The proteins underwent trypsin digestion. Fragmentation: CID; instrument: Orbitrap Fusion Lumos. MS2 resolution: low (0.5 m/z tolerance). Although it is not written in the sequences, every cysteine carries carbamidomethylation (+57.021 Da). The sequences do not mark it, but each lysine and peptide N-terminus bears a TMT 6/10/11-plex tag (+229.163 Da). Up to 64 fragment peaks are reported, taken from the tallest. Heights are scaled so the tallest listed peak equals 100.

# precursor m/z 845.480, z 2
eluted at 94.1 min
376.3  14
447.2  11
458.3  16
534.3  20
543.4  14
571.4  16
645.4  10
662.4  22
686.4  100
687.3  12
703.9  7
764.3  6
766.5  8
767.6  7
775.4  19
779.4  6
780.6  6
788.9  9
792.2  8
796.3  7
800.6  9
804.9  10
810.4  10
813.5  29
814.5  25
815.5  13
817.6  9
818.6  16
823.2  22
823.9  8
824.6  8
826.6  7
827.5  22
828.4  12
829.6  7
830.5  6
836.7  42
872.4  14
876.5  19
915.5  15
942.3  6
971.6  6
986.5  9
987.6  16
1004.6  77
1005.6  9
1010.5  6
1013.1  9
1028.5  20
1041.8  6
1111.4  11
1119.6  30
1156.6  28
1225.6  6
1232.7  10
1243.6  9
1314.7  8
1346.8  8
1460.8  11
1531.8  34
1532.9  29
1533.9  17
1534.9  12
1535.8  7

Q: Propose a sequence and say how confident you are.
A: NNIDQTIQSAK
Confidence in the match: almost certain

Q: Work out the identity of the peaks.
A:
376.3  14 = y(1)+
447.2  11 = y(2)+
458.3  16 = b(2)+
534.3  20 = y(3)+
543.4  14 = a(3)+
571.4  16 = b(3)+
645.4  10 = y(4)-NH3+
662.4  22 = y(4)+
686.4  100 = b(4)+
687.3  12 = b(4)+ 13C
703.9  7 = unknown
764.3  6 = unknown
766.5  8 = unknown
767.6  7 = unknown
775.4  19 = y(5)+
779.4  6 = unknown
780.6  6 = unknown
788.9  9 = unknown
792.2  8 = unknown
796.3  7 = b(5)-H2O+
800.6  9 = unknown
804.9  10 = unknown
810.4  10 = unknown
813.5  29 = unknown
814.5  25 = b(5)+
815.5  13 = b(5)+ 13C
817.6  9 = unknown
818.6  16 = unknown
823.2  22 = unknown
823.9  8 = unknown
824.6  8 = unknown
826.6  7 = unknown
827.5  22 = unknown
828.4  12 = unknown
829.6  7 = unknown
830.5  6 = unknown
836.7  42 = precursor-H2O++
872.4  14 = unknown
876.5  19 = y(6)+
915.5  15 = b(6)+
942.3  6 = unknown
971.6  6 = unknown
986.5  9 = y(7)-H2O+
987.6  16 = unknown
1004.6  77 = y(7)+
1005.6  9 = y(7)+ 13C
1010.5  6 = b(7)-H2O+
1013.1  9 = unknown
1028.5  20 = b(7)+
1041.8  6 = unknown
1111.4  11 = unknown
1119.6  30 = y(8)+
1156.6  28 = b(8)+
1225.6  6 = b(9)-H2O+
1232.7  10 = y(9)+
1243.6  9 = b(9)+
1314.7  8 = b(10)+
1346.8  8 = y(10)+
1460.8  11 = unknown
1531.8  34 = unknown
1532.9  29 = unknown
1533.9  17 = unknown
1534.9  12 = unknown
1535.8  7 = unknown

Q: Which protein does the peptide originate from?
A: Laminin subunit alpha-3 (Lama3, Q61789), residues 1918 to 1928.

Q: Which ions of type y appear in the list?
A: y1, y2, y3, y4, y5, y6, y7, y8, y9 and y10.

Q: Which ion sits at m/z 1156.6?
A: The ion b(8)+ accounts for m/z 1156.6: the first 8 residues (NNIDQTIQ), charge 1+.